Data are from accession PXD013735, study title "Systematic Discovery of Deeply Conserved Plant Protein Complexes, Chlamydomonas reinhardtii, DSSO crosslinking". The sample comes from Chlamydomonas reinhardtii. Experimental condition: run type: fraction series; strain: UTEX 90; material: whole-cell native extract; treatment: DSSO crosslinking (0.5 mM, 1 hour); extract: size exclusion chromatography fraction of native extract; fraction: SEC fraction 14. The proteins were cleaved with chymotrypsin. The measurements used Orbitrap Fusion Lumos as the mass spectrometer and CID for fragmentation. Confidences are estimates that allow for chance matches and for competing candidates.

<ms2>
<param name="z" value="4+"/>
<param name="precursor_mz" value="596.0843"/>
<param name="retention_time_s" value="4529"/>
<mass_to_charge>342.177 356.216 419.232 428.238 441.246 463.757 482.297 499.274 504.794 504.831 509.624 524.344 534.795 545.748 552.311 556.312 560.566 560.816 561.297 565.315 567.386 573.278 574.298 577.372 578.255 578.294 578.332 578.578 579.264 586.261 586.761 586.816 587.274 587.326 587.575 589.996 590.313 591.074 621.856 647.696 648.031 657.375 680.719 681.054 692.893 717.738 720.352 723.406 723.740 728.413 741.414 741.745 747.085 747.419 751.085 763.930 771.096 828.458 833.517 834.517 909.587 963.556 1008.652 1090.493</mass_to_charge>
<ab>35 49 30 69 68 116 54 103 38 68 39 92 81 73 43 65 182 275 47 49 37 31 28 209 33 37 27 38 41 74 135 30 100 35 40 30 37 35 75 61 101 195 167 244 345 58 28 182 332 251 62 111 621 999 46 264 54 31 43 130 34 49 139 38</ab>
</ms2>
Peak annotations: y10++ at 565.315; y11++ at 621.856; y12++ at 657.375; y13++ at 692.893; y14++ at 728.413; y15++ at 763.930; y15+++ at 509.624; y16+++ at 552.311; y19+++ at 647.696; y20+++ at 680.719; y21+++ at 723.406; y22+++ at 747.085; y22++++ at 560.566; b4 at 342.177; b5 at 441.246; b9++ at 428.238; b10++ at 463.757; b11++ at 499.274; b12++ at 534.795; y10-H2O++ at 556.312; b9-H2O++ at 419.232; y22++++ 13C at 560.816; y19+++ 13C at 648.031; y20+++ 13C at 681.054; y21+++ 13C at 723.740; y22+++ 13C at 747.419
Shortlist:
1. AAAQVKASQAAAALLDADKRVAEL: 90%
Mods: none
Chemical formula: C102H177N31O34
Calculated mass: 2380.3074 Da
Explained intensity: 69%
Bond coverage: 11 of 23
Taxon: Chlamydomonas reinhardtii
Observed mass: 2380.308 Da
Residues whose order the peaks leave open: K6-S8, L15-L24